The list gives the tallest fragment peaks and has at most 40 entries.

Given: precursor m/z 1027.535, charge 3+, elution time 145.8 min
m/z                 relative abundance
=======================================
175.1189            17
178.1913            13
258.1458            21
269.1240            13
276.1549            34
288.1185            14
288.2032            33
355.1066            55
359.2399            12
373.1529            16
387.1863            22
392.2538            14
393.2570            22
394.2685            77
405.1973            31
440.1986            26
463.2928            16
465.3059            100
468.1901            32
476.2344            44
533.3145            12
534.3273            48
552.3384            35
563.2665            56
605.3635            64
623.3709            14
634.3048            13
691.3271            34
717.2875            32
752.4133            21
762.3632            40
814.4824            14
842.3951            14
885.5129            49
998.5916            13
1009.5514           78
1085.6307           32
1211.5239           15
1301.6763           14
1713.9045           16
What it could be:
  AWDLAGVEPDITVPMSEALSIAQDIVALR - fairly high
Mods: none | Molecular formula: C137H222N34O44S | Backbone bonds with an ion: 10 of 28 | Species: Homo sapiens | Measured neutral mass: 3079.583 Da | Stretches of unproven order: A1-D3, L4-E8, P9-V13, P14-L19, Q23-V26
Peak labels: y(1) = 175.1189; y(2) = 288.2032; y(3) = 359.2399; b(3) = 373.1529; y(7) = 814.4824; b(8) = 842.3951; y(8) = 885.5129; y(9) = 998.5916; y(10) = 1085.6307; y(16) = 1713.9045

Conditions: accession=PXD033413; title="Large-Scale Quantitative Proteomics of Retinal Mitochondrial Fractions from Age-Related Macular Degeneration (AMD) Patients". Taxon: Homo sapiens. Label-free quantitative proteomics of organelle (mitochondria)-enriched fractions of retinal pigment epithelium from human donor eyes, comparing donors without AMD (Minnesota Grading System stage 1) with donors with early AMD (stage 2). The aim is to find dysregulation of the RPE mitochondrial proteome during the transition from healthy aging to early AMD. The protein sample was treated with trypsin for digestion. The measurements were made on Orbitrap Fusion Lumos.